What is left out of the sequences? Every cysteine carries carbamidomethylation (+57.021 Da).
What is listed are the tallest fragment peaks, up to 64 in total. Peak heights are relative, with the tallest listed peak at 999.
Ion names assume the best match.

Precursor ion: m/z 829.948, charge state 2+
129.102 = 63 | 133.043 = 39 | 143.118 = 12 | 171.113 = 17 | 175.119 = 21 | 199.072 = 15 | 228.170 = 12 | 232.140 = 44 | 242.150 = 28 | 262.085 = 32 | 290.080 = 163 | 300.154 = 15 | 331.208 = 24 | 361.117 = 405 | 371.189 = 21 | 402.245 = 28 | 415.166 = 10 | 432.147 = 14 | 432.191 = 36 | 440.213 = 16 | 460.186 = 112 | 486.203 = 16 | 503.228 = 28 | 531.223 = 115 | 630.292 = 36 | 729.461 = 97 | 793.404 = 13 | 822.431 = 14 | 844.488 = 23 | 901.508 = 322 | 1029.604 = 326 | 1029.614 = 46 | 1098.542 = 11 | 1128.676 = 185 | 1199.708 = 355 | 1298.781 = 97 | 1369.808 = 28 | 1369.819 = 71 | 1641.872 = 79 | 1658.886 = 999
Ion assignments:
133.043  a1
143.118  internal AV-CO
171.113  internal AV
175.119  y1
228.170  internal VK
232.140  y2
242.150  internal AVA
262.085  a2
290.080  b2
300.154  internal EAV
331.208  y3
361.117  b3
371.189  internal EAVA
402.245  y4
432.191  a4
460.186  b4
503.228  a5
531.223  b5
630.292  b6
729.461  y7
844.488  y8
901.508  y9
1029.604  y10
1128.676  y11
1199.708  y12
1298.781  y13
1369.819  y14
1658.886  parent
Candidate: CEAVAVKGDTILAVGR
P(correct): 0.99
Other candidates: n/a
Chemical formula: C70H123N21O23S
Theoretical neutral mass: 1657.8821 Da
Share of listed intensity explained: 92%
Bonds covered: 12 of 15
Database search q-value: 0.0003

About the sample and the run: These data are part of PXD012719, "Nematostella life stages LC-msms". The sample was obtained from Nematostella vectensis. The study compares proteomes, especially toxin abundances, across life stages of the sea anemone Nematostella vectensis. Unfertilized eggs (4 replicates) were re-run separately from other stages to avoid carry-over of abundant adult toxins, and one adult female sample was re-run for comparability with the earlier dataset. Peptides were generated by digestion with trypsin. Spectra from Q Exactive. Note that fragments of known charge are reported as if singly charged.